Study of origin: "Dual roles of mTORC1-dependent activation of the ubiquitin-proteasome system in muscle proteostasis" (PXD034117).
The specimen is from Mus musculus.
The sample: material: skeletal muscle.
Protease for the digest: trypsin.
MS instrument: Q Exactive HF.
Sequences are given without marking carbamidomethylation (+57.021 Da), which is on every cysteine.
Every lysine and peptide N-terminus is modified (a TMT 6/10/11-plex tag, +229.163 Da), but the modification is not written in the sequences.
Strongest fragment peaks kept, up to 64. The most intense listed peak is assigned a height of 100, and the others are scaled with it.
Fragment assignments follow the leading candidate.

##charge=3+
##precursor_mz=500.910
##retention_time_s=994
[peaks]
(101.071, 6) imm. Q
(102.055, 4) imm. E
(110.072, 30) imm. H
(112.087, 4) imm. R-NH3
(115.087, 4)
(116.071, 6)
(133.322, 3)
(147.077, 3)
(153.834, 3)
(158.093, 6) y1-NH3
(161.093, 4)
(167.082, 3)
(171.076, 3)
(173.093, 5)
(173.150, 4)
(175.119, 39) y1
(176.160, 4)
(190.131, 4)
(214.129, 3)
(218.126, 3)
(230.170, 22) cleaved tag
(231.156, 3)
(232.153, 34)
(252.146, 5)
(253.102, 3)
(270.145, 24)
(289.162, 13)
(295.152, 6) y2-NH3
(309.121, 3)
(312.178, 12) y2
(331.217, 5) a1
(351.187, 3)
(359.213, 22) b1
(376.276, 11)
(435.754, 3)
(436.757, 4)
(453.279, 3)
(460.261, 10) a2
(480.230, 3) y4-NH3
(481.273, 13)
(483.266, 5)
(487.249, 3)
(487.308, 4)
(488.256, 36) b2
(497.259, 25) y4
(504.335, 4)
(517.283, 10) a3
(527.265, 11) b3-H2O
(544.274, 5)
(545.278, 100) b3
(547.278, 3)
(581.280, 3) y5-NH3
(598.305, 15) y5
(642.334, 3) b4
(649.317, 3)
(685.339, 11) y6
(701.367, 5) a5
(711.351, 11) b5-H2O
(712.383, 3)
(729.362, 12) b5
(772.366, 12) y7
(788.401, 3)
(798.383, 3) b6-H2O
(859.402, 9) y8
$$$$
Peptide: EEGPSSSTGQHR
Match confidence: probable
PTMs: only the fixed ones
Elemental formula: C57[13C]4H98N19[15N]O24
Monoisotopic mass: 1499.7167 Da
Share of listed intensity explained: 68%
Bonds covered: 10 of 11
Source protein: Pre-mRNA-processing factor 40 homolog B (Prpf40b, Q80W14)
Residues: 243-254
Protein's organism: Mus musculus
Neutral mass: 1499.708 Da
Order not fixed by the main ion series: G9-Q10